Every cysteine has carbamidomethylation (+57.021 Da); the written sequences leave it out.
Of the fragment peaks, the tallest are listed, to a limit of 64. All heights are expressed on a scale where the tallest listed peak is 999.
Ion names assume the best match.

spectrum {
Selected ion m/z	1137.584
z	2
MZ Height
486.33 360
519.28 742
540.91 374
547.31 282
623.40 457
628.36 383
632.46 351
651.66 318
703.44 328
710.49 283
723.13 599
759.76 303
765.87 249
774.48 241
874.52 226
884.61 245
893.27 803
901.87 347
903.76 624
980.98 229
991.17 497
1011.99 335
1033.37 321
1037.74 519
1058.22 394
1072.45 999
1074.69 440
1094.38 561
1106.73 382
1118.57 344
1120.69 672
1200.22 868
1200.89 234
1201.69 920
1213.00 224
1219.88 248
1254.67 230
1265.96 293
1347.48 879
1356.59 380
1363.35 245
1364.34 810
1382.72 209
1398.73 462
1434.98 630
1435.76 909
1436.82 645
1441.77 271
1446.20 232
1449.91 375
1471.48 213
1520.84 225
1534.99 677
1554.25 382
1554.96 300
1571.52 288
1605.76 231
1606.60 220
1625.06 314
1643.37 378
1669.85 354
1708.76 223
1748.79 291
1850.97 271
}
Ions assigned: no ion series assigned
Call: no peptide assigned

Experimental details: The sample was prepared from Homo sapiens. Sample conditions: strain: MCF-7; material: cells; extract: immunoprecipitate, in-gel trypsin digest. Peptides were generated by digestion with trypsin. The fragment scans are low resolution (about ±0.5 m/z).